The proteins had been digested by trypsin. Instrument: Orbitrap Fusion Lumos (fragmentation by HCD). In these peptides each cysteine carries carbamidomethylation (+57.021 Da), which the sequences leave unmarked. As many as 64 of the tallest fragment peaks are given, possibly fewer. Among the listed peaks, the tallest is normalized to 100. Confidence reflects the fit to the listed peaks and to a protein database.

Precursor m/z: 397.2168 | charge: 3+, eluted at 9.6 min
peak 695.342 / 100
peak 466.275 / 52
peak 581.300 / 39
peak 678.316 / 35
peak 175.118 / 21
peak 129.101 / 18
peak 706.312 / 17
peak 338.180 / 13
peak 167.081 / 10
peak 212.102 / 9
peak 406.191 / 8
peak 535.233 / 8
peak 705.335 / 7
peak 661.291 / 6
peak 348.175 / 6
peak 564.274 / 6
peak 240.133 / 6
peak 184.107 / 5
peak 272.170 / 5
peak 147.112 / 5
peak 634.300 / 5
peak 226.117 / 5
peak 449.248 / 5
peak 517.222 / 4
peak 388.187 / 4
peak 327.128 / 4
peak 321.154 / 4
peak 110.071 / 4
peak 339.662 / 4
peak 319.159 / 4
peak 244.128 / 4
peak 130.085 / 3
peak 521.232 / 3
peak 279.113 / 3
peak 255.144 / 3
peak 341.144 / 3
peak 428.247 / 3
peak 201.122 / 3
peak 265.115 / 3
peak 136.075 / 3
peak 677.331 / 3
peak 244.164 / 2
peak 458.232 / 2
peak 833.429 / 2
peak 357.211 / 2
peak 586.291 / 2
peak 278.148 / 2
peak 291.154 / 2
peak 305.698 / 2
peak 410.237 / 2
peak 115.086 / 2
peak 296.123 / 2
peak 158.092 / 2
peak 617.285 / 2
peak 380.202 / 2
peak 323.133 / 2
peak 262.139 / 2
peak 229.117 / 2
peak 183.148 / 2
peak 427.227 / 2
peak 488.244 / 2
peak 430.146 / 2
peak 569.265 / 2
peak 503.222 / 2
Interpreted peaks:
m/z 129.10: y1-H2O
m/z 406.19: y4
m/z 535.23: y5
m/z 705.34: y7
m/z 147.11: y1
m/z 634.30: y6
m/z 517.22: y5-H2O
m/z 319.16: y3
m/z 244.13: y2-H2O
m/z 130.09: y1-NH3
m/z 833.43: y8
m/z 357.21: b3
m/z 262.14: y2
Best match: KVEKAVESGDK
Chance of being right: 0.90
Formula: C50H88N14O19
Calculated monoisotopic mass: 1188.6350 Da
Precursor mass error: -5.4 ppm
Cleavages seen: 8 of 10
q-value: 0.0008